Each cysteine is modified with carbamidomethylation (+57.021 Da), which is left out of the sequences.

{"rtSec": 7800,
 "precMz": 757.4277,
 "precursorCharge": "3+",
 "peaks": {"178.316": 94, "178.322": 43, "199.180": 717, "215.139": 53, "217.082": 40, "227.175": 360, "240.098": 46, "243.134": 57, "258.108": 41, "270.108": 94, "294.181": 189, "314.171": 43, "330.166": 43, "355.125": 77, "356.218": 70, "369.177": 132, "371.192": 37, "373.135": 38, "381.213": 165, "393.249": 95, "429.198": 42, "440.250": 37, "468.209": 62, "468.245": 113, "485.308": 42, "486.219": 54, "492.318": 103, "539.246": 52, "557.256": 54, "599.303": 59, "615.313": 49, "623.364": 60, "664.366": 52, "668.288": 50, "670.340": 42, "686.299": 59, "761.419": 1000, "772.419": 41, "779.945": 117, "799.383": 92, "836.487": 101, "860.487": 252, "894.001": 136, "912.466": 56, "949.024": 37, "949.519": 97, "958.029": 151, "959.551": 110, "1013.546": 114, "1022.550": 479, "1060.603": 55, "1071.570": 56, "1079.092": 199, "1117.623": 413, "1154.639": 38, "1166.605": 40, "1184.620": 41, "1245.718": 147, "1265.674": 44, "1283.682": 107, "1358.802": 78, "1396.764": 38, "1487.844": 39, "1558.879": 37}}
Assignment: ILEQDLAELKGTVVPGDVVFK
Certainty: 0.99
Molecular formula: C104H172N24O32 | Bond coverage: 18 of 20 | Order not shown by the fragments: G16-D17, F20-K21
Ion assignments: 199.18 [a2]; 215.14 [internal LE-CO]; 227.18 [b2]; 240.10 [internal EQ-H2O]; 243.13 [internal LE]; 258.11 [internal EQ]; 270.11 [internal PGD]; 294.18 [y2]; 314.17 [internal LAE]; 355.13 [internal EQD-H2O]; 356.22 [b3]; 369.18 [internal VPGD]; 371.19 [internal LEQ]; 373.14 [internal EQD]; 381.21 [y7 2+]; 393.25 [y3]; 429.20 [internal DLAE]; 468.25 [internal PGDVV]; 486.22 [internal LEQD]; 492.32 [y4]; 599.30 [b5]; 615.31 [internal PGDVVF]; 623.36 [y12 2+]; 664.37 [y6]; 761.42 [y7]; 779.95 [y15 2+]; 836.49 [y16 2+]; 860.49 [y8]; 894.00 [y17 2+]; 912.47 [b8]; 949.02 [y18-H2O 2+]; 949.52 [y18-NH3 2+]; 958.03 [y18 2+]; 959.55 [y9]; 1013.55 [y19-H2O 2+]; 1022.55 [y19 2+]; 1060.60 [y10]; 1079.09 [y20 2+]; 1117.62 [y11]; 1245.72 [y12]; 1358.80 [y13]; 1487.84 [y14]; 1558.88 [y15]

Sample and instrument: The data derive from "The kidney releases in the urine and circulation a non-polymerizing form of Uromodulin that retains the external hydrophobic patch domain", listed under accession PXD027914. Recorded for this sample: organism: Homo sapiens; method: Orbitrap Fusion Lumos, trypsin digest, EThcD. Proteins were digested with trypsin. Ion dissociation was performed by HCD.